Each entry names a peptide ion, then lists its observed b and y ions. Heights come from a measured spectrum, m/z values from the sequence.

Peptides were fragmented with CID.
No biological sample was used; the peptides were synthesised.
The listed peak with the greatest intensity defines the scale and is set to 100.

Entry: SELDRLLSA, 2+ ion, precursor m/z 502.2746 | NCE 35
177.09 29% = y2
217.08 18% = b2
280.18 1% = y5(2+)
290.17 5% = y3
301.15 1% = b5(2+)
330.17 4% = b3
337.70 1% = y6(2+)
357.69 1% = b6(2+)
394.24 7% = y7(2+)
403.26 2% = y4
414.23 11% = b7(2+)
445.19 2% = b4
457.75 49% = b8(2+)
559.36 3% = y5
601.29 5% = b5
674.38 13% = y6
714.38 16% = b6
787.47 36% = y7
827.46 100% = b7
914.49 2% = b8
916.51 1% = y8

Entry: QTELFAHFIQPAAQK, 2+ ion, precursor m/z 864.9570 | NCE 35
275.17 6% = y2
346.21 11% = y3
359.16 3% = b3
414.21 1% = b7(2+)
417.25 4% = y4
451.76 1% = y8(2+)
472.24 4% = b4
514.30 100% = y5
520.29 7% = y9(2+)
544.28 2% = b9(2+)
608.31 3% = b10(2+)
619.31 4% = b5
629.34 7% = y11(2+)
642.36 20% = y6
685.88 16% = y12(2+)
690.35 5% = b6
692.36 3% = b12(2+)
727.88 8% = b13(2+)
750.40 15% = y13(2+)
755.44 41% = y7
800.93 5% = y14(2+)
827.40 20% = b7
902.51 49% = y8
974.47 21% = b8
1039.57 57% = y9
1087.56 25% = b9
1110.61 38% = y10
1215.62 49% = b10
1257.67 16% = y11
1312.67 1% = b11
1370.76 6% = y12
1383.71 5% = b12
1454.74 11% = b13
1499.80 2% = y13
1582.80 2% = b14
1600.85 1% = y14

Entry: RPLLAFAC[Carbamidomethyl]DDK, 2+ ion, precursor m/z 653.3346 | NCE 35
254.16 4% = b2
262.14 40% = y2
276.19 2% = b5(2+)
367.25 3% = b3
377.17 8% = y3
378.16 3% = y6(2+)
385.24 3% = b7(2+)
465.25 26% = b8(2+)
470.22 2% = y8(2+)
480.33 11% = b4
537.20 16% = y4
551.37 18% = b5
575.28 5% = y10(2+)
580.28 11% = b10(2+)
608.23 34% = y5
698.43 21% = b6
755.30 6% = y6
769.47 28% = b7
826.34 9% = y7
929.50 17% = b8
939.42 4% = y8
1044.53 100% = b9
1052.51 9% = y9
1149.56 16% = y10
1159.56 51% = b10

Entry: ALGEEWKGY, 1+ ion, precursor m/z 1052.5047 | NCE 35
367.20 19% = y3
371.19 5% = b4
500.24 17% = b5
553.28 34% = y4
682.32 11% = y5
686.31 99% = b6
811.36 3% = y6
814.41 61% = b7
868.38 27% = y7
871.43 100% = b8
981.47 3% = y8

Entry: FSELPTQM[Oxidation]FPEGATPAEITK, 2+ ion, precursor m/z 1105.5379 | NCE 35
361.24 1% = y3
364.15 2% = b3
477.23 2% = b4
490.29 2% = y4
557.29 2% = y11(2+)
561.32 1% = y5
574.29 1% = b5
658.38 24% = y6
675.33 1% = b6
704.34 1% = y13(2+)
759.42 16% = y7
768.37 3% = y14(2+)
803.39 4% = b7
830.46 3% = y8
867.42 100% = y16(2+)
887.48 12% = y9
923.97 25% = y17(2+)
950.43 7% = b8
988.49 1% = y18(2+)
1016.53 3% = y10
1032.00 2% = y19(2+)
1097.50 1% = b9
1113.58 21% = y11
1194.55 1% = b10
1260.65 17% = y12
1323.59 3% = b11
1380.61 1% = b12
1407.68 11% = y13
1451.65 6% = b13
1535.74 6% = y14
1552.70 9% = b14
1636.79 1% = y15
1720.79 1% = b16
1733.84 14% = y16
1846.93 1% = y17
1849.83 2% = b17
1962.92 2% = b18

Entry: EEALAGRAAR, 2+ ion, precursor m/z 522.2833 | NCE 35
175.12 10% = y1
246.16 2% = y2
259.09 3% = b2
265.66 2% = y5(2+)
301.18 3% = y6(2+)
317.19 6% = y3
330.13 7% = b3
357.72 4% = y7(2+)
393.24 100% = y8(2+)
399.71 1% = b8(2+)
435.23 1% = b9(2+)
443.21 1% = b4
457.76 56% = y9(2+)
473.29 1% = y4
514.25 56% = b5
530.32 3% = y5
571.27 1% = b6
601.35 6% = y6
714.44 2% = y7
727.37 3% = b7
785.47 2% = y8
798.41 2% = b8
869.45 19% = b9
914.52 1% = y9

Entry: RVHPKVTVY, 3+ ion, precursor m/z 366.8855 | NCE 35
182.08 25% = y1
197.12 2% = b3(2+)
256.18 1% = b2
281.15 1% = y2
305.18 1% = y5(2+)
309.70 1% = b5(2+)
353.71 8% = y6(2+)
359.23 1% = b6(2+)
382.20 1% = y3
393.24 16% = b3
409.75 2% = b7(2+)
422.24 1% = y7(2+)
459.29 100% = b8(2+)
471.77 1% = y8(2+)
481.27 1% = y4
490.29 1% = b4
609.36 1% = y5
618.38 1% = b5
706.41 1% = y6
717.45 1% = b6
818.50 1% = b7

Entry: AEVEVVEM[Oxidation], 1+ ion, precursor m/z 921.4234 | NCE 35
295.10 5% = y2
300.16 9% = b3
394.16 19% = y3
429.20 15% = b4
493.23 13% = y4
528.27 66% = b5
622.28 10% = y5
627.33 100% = b6
721.34 13% = y6
756.38 86% = b7
850.39 1% = y7